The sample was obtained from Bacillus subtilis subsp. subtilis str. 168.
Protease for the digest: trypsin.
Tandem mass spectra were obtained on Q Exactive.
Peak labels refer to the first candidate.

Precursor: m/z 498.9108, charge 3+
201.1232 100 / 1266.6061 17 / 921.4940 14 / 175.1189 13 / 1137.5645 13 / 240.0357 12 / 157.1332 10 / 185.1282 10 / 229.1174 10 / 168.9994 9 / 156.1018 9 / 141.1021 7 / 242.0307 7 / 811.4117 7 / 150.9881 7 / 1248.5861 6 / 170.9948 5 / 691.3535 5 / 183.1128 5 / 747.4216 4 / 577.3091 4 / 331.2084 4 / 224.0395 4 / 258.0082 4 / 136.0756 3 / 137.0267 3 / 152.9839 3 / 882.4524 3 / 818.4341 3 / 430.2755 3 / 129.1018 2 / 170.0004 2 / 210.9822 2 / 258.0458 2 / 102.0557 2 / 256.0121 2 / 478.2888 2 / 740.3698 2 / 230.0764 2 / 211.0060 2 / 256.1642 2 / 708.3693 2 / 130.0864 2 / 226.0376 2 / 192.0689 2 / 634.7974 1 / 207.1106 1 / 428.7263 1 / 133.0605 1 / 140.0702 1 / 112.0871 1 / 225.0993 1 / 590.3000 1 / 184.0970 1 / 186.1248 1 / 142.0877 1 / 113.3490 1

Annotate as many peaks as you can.
175.1189	y1
478.2888	y3
921.4940	y7
1137.5645	y9
1266.6061	y10
229.1174	b2
590.3000	y4-NH3
691.3535	y5-NH3
1248.5861	y10-H2O
201.1232	a2
230.0764	int. DN
102.0557	Imm-E
112.0871	Imm-R-NH3

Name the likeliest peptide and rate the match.
DIETDNVTEFRR, 0.99

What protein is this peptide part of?
Methylthioribose-1-phosphate isomerase (mtnA, O31662), residues 70 to 81.